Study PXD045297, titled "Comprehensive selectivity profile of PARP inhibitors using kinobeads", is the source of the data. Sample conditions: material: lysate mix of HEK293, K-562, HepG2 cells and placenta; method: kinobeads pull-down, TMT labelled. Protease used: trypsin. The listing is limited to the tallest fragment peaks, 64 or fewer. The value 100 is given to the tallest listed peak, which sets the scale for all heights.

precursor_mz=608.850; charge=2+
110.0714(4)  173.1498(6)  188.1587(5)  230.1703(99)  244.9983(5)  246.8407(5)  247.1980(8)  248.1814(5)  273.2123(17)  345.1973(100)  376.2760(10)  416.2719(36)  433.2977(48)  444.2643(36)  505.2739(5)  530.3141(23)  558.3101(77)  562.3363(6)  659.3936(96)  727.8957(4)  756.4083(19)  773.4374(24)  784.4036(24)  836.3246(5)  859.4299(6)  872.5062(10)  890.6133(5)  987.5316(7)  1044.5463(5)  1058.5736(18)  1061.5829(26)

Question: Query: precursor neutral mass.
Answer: Result 1215.685 Da; calc: (m/z − 1.00728) × 2.

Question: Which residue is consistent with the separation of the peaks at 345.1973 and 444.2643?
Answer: The distance between the peaks is 99.0670, which fits the residue mass of valine (V), 99.0684.

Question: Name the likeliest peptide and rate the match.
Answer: (tmt)-DVNPEGK(tmt)
Estimated probability: 0.99

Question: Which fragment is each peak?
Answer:
mz,ion
376.28,y1
433.30,y2
562.34,y3
659.39,y4
773.44,y5
872.51,y6
345.20,b1
444.26,b2
558.31,b3
784.40,b5
756.41,y5-NH3
416.27,a2
530.31,a3
230.17,whole tag

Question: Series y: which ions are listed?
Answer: y1, y2, y3, y4, y5 and y6.

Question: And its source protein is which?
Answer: Epidermal growth factor receptor (EGFR, P00533), residues 278 to 284.

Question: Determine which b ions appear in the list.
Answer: b1, b2, b3 and b5.

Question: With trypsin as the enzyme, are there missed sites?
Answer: Zero missed sites.